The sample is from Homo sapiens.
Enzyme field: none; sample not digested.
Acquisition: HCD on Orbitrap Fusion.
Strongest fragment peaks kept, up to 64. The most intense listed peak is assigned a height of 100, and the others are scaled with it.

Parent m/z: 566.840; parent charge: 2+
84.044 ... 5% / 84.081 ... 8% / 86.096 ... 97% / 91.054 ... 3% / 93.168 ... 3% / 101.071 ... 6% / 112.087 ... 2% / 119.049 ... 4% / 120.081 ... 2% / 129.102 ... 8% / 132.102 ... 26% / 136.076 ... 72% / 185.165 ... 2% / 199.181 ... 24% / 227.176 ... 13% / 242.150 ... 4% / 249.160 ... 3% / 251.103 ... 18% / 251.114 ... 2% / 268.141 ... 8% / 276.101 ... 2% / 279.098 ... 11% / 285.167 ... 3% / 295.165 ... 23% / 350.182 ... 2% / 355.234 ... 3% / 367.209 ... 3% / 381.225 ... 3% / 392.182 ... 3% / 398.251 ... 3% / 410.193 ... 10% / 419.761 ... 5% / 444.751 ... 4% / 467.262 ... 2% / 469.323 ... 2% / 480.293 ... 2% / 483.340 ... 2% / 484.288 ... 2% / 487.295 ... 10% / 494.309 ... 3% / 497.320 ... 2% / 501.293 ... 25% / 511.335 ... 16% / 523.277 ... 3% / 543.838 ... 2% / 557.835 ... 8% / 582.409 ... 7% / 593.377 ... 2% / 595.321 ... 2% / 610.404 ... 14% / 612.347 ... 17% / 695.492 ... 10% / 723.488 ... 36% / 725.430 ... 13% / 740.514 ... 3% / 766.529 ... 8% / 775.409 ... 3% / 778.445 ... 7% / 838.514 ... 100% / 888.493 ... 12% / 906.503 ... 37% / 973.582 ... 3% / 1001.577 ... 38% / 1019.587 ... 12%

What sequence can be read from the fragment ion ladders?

Precursor: m/z 566.840; charge: 2+; neutral mass: 1131.665 Da.

y series, C-terminal residue first, counted from water plus a proton (19.018):
y1 132.102: +113.084 = L/I
y2 295.165: +163.063 = Y
y3 410.193: +115.028 = D
y4 523.277: +113.084 = L/I
y6 778.445: +255.168 = perhaps R + V (order unknown)
y7 906.503: +128.058 = Q
y8 1019.587: +113.084 = L/I
The gap from the last y ion to the whole peptide (MH+) is 113.09, which corresponds to L/I

b ladder (N-terminus first), start = proton (1.007):
b2 227.176: +226.169 = maybe L/I + L/I
b3 355.234: +128.058 = Q
b4 511.335: +156.101 = R
b5 610.404: +99.069 = V
b6 723.488: +113.084 = L/I
b7 838.514: +115.026 = D
b8 1001.577: +163.063 = Y
(MH+ - H2O) less the final b ion: 113.09 = L/I

The matched peptide is ILQRVIDYI, calculated mass 1131.665 Da. The steps do not tell L from I, so the letters chosen there are not shown by the ladders.

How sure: very high, 99%
Annotation: 84.044 (imm(Q-NH3)); 86.096 (imm(L/I)); 101.071 (imm(Q)); 112.087 (imm(R-NH3)); 132.102 (y1); 136.076 (imm(Y)); 199.181 (a2); 227.176 (b2); 242.150 (internal-LQ); 251.103 (internal-DY-CO); 279.098 (internal-DY); 285.167 (internal-QR); 295.165 (y2); 355.234 (b3); 392.182 (y3-H2O); 398.251 (internal-LQR); 410.193 (y3); 419.761 (b7²⁺); 444.751 (y7-H2O²⁺); 483.340 (a4); 484.288 (internal-RVID); 494.309 (b4-NH3); 497.320 (internal-LQRV); 501.293 (b8²⁺); 511.335 (b4); 523.277 (y4); 557.835 (parent-H2O²⁺); 582.409 (a5); 593.377 (b5-NH3); 610.404 (b5); 695.492 (a6); 723.488 (b6); 778.445 (y6); 838.514 (b7); 888.493 (y7-H2O); 906.503 (y7); 973.582 (a8); 1001.577 (b8); 1019.587 (y8)